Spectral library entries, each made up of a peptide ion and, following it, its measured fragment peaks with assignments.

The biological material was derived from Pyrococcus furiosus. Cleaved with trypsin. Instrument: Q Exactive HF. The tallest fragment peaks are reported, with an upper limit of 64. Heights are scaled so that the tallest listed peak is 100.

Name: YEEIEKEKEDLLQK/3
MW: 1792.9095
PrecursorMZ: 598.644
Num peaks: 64
119.0495 6
120.0793 9
129.0989 23
130.0884 8 y1-NH3+
136.0757 100 imm(Y)
147.0973 14
177.1023 12
184.1697 7
197.1283 2
202.0861 6
205.0971 7
205.5033 14
213.0482 2
215.1391 9 int EI-CO
216.1226 4
220.0884 2
225.1238 1 int EI-H2O
240.1344 11
241.1022 2
243.1338 4 int EI
247.1083 2
248.0691 2
257.1613 8 y2-H2O+
258.1454 15 y2-NH3+
259.0967 7
261.1560 3
265.1180 38 a2+
275.1713 7 y2+
293.1134 18 b2+
298.2010 5
305.1282 2
318.1775 9
322.1869 4
326.1710 2
385.2701 3
388.2551 3 y3+
417.2456 7
422.1490 5 b3+
499.3019 2
501.3403 3 y4+
553.3433 3
565.8242 5 y9++
601.3672 2
611.3021 2
616.3621 2 y5+
621.3397 3 y10-H2O++
630.3397 4 y10++
686.8851 3 y11++
687.3834 4 y11++ M+1
688.3995 3
727.4024 2 y6-H2O+
742.3998 6 y12-H2O++
745.4149 14 y6+
751.4070 10 y12++
806.9208 3 y13-H2O++
815.9276 8 y13++
856.4730 2 y7-NH3+
872.4194 1
873.5045 4 y7+
985.5286 4 y8-NH3+
992.4745 4
1002.5536 4 y8+
1130.6268 2 y9+
1259.6749 1 y10+
ID confidence: very strong

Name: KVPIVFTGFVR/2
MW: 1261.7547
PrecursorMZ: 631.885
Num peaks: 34
120.0813 4 imm(F)
123.0991 25
129.1023 100
165.0552 7
175.1183 6 y1+
181.1354 4
183.1495 77
192.2310 4
206.5995 73
211.1439 55 b2-NH3+
212.1501 5
216.1420 40
228.1713 9 b2+
237.1119 4
252.0699 6
255.1210 4
274.1683 4
310.2118 20 int VPI
325.1616 5
329.1568 10
341.1589 5
417.2584 7
478.2789 7 y4+
518.2999 16 y9++
568.3238 5
579.3292 13 y5+
726.3874 53 y6+
825.4616 70 y7+
938.5458 19 y8+
1035.5934 82 y9+
1068.2695 4
1083.0011 5
1134.6433 6
1292.0991 5
ID confidence: very strong

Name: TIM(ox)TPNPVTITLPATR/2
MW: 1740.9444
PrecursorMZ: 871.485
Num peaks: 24
117.8532 6
120.0810 8
175.1184 7 y1+
187.1443 39 a2+
206.5969 57
212.1039 18 int PN
215.1395 26 b2+
221.0968 18 int M(ox)T-CO
231.0796 9 int M(ox)T-H2O
249.0909 41 int M(ox)T
286.5843 7
303.5889 28
362.1739 36 b3+
444.2567 58 y4+
500.2156 8
502.8696 7
558.3481 8
656.3254 10
658.3849 25 y6+
771.4710 17 y7+
1068.6371 51 y10+
1265.8309 8
1279.7351 100 y12+
1380.8022 13
ID confidence: very strong